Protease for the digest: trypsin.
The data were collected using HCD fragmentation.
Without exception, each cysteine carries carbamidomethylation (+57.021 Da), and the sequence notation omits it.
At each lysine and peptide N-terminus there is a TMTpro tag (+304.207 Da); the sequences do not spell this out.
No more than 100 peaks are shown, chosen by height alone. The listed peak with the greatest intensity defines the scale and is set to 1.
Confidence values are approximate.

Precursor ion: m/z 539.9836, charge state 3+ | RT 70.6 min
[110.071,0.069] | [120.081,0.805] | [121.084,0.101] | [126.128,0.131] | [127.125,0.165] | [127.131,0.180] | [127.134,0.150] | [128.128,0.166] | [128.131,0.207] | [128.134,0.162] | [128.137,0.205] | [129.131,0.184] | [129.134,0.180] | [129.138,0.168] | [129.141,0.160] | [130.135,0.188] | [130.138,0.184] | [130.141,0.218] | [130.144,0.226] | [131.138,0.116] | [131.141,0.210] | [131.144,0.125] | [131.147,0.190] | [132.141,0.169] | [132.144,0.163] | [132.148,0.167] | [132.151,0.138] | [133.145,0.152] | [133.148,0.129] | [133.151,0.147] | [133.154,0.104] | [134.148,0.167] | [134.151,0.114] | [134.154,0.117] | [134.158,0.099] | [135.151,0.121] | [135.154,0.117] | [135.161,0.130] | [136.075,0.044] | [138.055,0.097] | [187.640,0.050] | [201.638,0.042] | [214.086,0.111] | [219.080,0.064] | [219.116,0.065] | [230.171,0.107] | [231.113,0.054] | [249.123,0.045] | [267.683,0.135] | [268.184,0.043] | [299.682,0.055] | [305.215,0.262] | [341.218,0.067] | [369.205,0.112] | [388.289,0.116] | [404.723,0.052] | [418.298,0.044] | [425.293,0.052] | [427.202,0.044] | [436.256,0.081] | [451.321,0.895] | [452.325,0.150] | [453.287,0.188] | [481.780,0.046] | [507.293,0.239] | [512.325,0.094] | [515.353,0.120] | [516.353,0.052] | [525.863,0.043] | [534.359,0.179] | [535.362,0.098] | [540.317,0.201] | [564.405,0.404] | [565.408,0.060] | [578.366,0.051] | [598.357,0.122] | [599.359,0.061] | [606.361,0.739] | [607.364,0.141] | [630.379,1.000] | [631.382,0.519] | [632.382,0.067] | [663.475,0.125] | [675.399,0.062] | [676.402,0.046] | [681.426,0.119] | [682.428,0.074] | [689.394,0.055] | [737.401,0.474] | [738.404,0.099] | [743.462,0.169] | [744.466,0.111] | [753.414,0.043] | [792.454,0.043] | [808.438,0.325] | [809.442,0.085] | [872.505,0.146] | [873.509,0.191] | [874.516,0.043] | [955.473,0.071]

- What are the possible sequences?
  MAVMAM[Oxidation]VIK 99%

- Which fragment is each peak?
  - 126.128: tag reporter
- 127.125: tag reporter
- 127.131: tag reporter
- 127.134: tag reporter
- 128.128: tag reporter
- 128.131: tag reporter
- 128.134: tag reporter
- 128.137: tag reporter
- 129.131: tag reporter
- 129.134: tag reporter
- 129.138: tag reporter
- 129.141: tag reporter
- 130.135: tag reporter
- 130.138: tag reporter
- 130.141: tag reporter
- 130.144: tag reporter
- 131.138: tag reporter
- 131.141: tag reporter
- 131.144: tag reporter
- 131.147: tag reporter
- 132.141: tag reporter
- 132.144: tag reporter
- 132.148: tag reporter
- 132.151: tag reporter
- 133.145: tag reporter
- 133.148: tag reporter
- 133.151: tag reporter
- 133.154: tag reporter
- 134.148: tag reporter
- 134.151: tag reporter
- 134.154: tag reporter
- 134.158: tag reporter
- 135.151: tag reporter
- 135.154: tag reporter
- 135.161: tag reporter
- 305.215: tag ion
- 436.256: b(1)
- 451.321: y(1)
- 452.325: y(1) 13C
- 507.293: b(2)
- 564.405: y(2)
- 565.408: y(2) 13C
- 578.366: a(3)
- 606.361: b(3)
- 607.364: b(3) 13C
- 663.475: y(3)
- 737.401: b(4)
- 738.404: b(4) 13C
- 808.438: b(5)
- 809.442: b(5) 13C
- 955.473: b(6)

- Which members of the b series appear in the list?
  b1, b2, b3, b4, b5 and b6.

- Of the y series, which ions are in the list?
  y1, y2 and y3.